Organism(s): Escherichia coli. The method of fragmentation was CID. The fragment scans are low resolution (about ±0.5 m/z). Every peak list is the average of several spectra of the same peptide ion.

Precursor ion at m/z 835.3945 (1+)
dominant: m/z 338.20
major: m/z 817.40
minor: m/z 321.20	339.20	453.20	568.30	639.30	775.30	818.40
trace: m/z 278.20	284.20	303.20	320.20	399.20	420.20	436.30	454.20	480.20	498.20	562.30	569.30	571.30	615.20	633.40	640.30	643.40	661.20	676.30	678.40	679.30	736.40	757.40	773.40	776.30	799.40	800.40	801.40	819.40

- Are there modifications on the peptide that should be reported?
  No modifications to list.

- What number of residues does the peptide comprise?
  Length: 7 residues.

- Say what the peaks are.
  y2 +YR 338.20 | y3 +D 453.20 | y4 +D 568.30 | y5 +A 639.30 | b5-H2O 480.20 | precursor-H2O 817.40 | y3+i 454.20 | y4+i 569.30 | y5+i 640.30

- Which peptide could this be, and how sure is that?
  VPADDYR
Estimated probability: 0.99